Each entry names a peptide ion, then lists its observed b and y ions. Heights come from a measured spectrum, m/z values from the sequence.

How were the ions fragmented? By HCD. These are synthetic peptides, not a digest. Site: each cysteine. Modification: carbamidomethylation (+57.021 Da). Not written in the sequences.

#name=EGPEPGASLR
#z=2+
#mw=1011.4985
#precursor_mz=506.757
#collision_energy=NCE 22
peak|ProductMz|Int.|Annotation
1|175.12|20|y1
2|284.12|20|b3
3|288.20|20|y2
4|300.68|230|y6^2
5|375.24|80|y3
6|413.17|100|b4
7|413.72|310|y8^2
8|442.24|50|y9^2
9|446.27|20|y4
10|503.29|60|y5
11|600.35|999|y6
12|729.39|20|y7
13|826.44|20|y8

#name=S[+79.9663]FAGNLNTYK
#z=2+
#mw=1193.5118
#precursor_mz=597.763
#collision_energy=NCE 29
peak|ProductMz|Int.|Annotation
1|147.11|100|y1
2|310.18|70|y2
3|315.07|90|b2
4|386.11|110|b3
5|411.22|70|y3
6|440.73|30|y8^2
7|514.26|20|y9^2
8|525.27|150|y4
9|638.35|90|y5
10|752.39|130|y6
11|809.42|999|y7
12|880.45|539|y8
13|1027.52|70|y9

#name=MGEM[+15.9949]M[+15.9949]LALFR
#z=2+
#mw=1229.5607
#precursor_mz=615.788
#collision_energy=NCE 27
peak|ProductMz|Int.|Annotation
1|175.12|376|y1
2|189.07|246|b2
3|318.11|311|b3
4|322.19|636|y2
5|383.72|26|y6^2
6|435.27|714|y3
7|457.24|610|y7^2
8|465.15|195|b4
9|506.31|999|y4
10|521.76|143|y8^2
11|550.27|441|y9^2
12|612.18|91|b5
13|619.39|571|y5
14|725.27|91|b6
15|766.43|480|y6
16|796.30|130|b7
17|909.39|78|b8
18|913.46|324|y7
19|1042.51|78|y8
20|1056.46|26|b9
21|1099.53|337|y9

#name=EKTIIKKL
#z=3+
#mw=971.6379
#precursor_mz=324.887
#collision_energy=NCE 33
peak|ProductMz|Int.|Annotation
1|132.10|100|y1
2|251.19|50|y4^2
3|258.14|190|b2
4|260.20|999|y2
5|307.73|30|y5^2
6|358.26|30|y6^2
7|359.19|110|b3
8|388.29|669|y3
9|421.28|90|b7^2
10|472.28|50|b4
11|501.38|260|y4
12|614.46|20|y5
13|713.46|10|b6
14|715.51|20|y6

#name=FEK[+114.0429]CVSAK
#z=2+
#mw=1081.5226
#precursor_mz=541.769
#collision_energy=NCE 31
peak|ProductMz|Int.|Annotation
1|147.11|220|y1
2|218.15|170|y2
3|277.12|300|b2
4|305.18|410|y3
5|403.71|170|y6^2
6|404.25|140|y4
7|468.23|130|y7^2
8|519.26|180|b3
9|564.28|559|y5
10|679.29|30|b4
11|778.36|50|b5
12|806.42|999|y6
13|865.39|30|b6
14|935.46|370|y7

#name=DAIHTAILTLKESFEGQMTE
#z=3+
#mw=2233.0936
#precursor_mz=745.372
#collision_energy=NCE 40
peak|ProductMz|Int.|Annotation
1|148.06|899|y1
2|187.07|110|b2
3|249.11|999|y2
4|300.16|70|b3
5|380.15|90|y3
6|437.21|390|b4
7|538.26|320|b5
8|609.30|579|b6
9|653.87|50|b12^2
10|697.39|80|b13^2
11|722.38|659|b7
12|835.47|360|b8
13|936.51|130|b9
14|1049.60|70|b10

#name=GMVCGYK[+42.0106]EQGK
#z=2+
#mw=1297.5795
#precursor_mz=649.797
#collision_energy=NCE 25
peak|ProductMz|Int.|Annotation
1|147.11|30|y1
2|189.07|440|b2
3|204.13|160|y2
4|288.14|260|b3
5|332.19|100|y3
6|448.17|80|b4
7|461.24|160|y4
8|505.19|20|b5
9|506.23|789|y8^2
10|555.77|609|y9^2
11|621.29|40|y10^2
12|631.34|260|y5
13|668.25|50|b6
14|794.40|150|y6
15|838.36|50|b7
16|851.43|909|y7
17|967.40|40|b8
18|1011.46|999|y8
19|1095.46|40|b9
20|1110.52|250|y9

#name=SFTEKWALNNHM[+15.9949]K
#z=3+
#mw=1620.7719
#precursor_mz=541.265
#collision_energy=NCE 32
peak|ProductMz|Int.|Annotation
1|147.11|80|y1
2|235.11|440|b2
3|294.15|220|y2
4|330.15|40|y5^2
5|336.16|40|b3
6|386.69|80|y6^2
7|431.21|170|y3
8|515.25|140|y8^2
9|579.30|320|y9^2
10|593.29|30|b5
11|643.82|220|y10^2
12|659.29|300|y5
13|694.34|999|y11^2
14|767.88|40|y12^2
15|772.38|260|y6
16|843.41|360|y7
17|850.41|210|b7
18|963.49|30|b8
19|1029.49|360|y8

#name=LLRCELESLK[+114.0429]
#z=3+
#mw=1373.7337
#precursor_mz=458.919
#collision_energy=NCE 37
peak|ProductMz|Int.|Annotation
1|227.18|60|b2
2|261.16|949|y1
3|272.16|20|b4^2
4|336.68|100|b5^2
5|374.24|190|y2
6|383.28|120|b3
7|393.22|20|b6^2
8|457.74|10|b7^2
9|461.27|40|y3
10|543.31|100|b4
11|672.35|999|b5
12|703.40|10|y5
13|785.43|230|b6
14|914.48|130|b7
15|1001.51|110|b8
16|1114.59|10|b9

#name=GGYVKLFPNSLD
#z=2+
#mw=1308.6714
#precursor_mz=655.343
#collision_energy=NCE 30
peak|ProductMz|Int.|Annotation
1|115.05|20|b2
2|134.04|30|y1
3|247.13|280|y2
4|278.11|360|b3
5|334.16|30|y3
6|377.18|220|b4
7|431.74|150|b8^2
8|448.20|30|y4
9|488.77|90|b9^2
10|505.28|70|b5
11|532.28|240|b10^2
12|545.26|569|y5
13|618.36|330|b6
14|692.33|140|y6
15|765.43|999|b7
16|862.48|50|b8
17|933.50|120|y8
18|976.53|150|b9
19|1032.57|50|y9
20|1063.56|390|b10

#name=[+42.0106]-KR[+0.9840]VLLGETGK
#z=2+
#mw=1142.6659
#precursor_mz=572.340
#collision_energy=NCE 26
peak|ProductMz|Int.|Annotation
1|147.11|200|y1
2|204.13|100|y2
3|305.18|140|y3
4|328.20|240|b2
5|427.27|200|b3
6|487.29|90|y9^2
7|491.25|340|y5
8|540.35|40|b4
9|604.33|320|y6
10|717.41|549|y7
11|816.48|999|y8
12|973.57|100|y9
13|997.57|40|b9

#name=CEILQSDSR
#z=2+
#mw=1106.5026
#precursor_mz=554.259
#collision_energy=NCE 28
peak|ProductMz|Int.|Annotation
1|175.12|203|y1
2|262.15|175|y2
3|290.08|999|b2
4|403.16|621|b3
5|464.21|338|y4
6|474.24|243|y8^2
7|516.25|122|b4
8|592.27|526|y5
9|705.35|891|y6
10|818.44|810|y7
11|947.48|67|y8

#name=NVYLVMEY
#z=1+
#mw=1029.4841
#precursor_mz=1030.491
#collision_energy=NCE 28
peak|ProductMz|Int.|Annotation
1|214.12|290|b2
2|311.12|50|y2
3|377.18|959|b3
4|442.16|40|y3
5|490.27|999|b4
6|589.33|440|b5
7|720.37|120|b6